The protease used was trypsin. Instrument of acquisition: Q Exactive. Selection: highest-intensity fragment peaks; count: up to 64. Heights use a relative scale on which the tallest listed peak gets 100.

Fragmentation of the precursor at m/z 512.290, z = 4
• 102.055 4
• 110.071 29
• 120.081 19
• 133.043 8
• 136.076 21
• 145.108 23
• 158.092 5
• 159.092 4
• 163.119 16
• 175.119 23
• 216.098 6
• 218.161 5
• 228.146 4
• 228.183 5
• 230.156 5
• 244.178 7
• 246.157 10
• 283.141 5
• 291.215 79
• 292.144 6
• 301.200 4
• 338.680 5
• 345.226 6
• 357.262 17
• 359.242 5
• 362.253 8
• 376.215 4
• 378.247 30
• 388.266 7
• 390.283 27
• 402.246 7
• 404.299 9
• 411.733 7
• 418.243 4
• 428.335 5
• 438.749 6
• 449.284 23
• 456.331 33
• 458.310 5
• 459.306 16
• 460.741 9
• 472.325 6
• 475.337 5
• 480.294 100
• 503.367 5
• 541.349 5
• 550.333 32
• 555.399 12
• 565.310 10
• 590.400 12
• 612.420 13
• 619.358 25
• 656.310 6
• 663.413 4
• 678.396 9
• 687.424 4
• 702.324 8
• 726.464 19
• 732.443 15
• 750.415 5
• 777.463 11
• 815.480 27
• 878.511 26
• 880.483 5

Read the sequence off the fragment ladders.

Precursor: m/z 512.290; charge: 4+; neutral mass: 2045.131 Da.

y ions in order from the C-terminus, measured from water plus a proton (19.018):
y1 291.215: +272.197 = K(+144.10)
y2 378.247: +87.032 = S
y3 449.284: +71.037 = A
y4 550.333: +101.049 = T
y5 663.413: +113.080 = L/I
Delta mass, final y ion to intact peptide (MH+): 1382.73 = an unassigned stretch

Series: b; read from: N-terminus; start: a proton (1.007):
b1 244.178: +243.171 = V with the terminal +144.10
b2 357.262: +113.084 = L/I
b3 456.331: +99.069 = V
b4 555.399: +99.068 = V
b5 612.420: +57.021 = G
b6 726.464: +114.044 = N

The complement of y 663.413 lies 657.27 from b 726.464: an unassigned stretch

What the steps support is [iTRAQ4plex]-VLVVGN(657.27 Da)LTASK[iTRAQ4plex]; they leave the rest open. I and L are not distinguished.

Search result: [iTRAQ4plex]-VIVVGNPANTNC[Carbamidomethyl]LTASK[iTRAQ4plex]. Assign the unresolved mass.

Gap 657.27 -> PANTNC[Carbamidomethyl] (657.254)
Peptide mass: 2045.118 Da (calculated).

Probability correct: 90%
Marked peaks: 133.043: C(cam) immonium, 145.108: cleaved tag, 244.178: b1, 283.141: NPA internal, 291.215: y1, 357.262: b2, 378.247: y2, 428.335: a3, 449.284: y3, 456.331: b3, 550.333: y4, 555.399: b4, 612.420: b5, 663.413: y5, 726.464: b6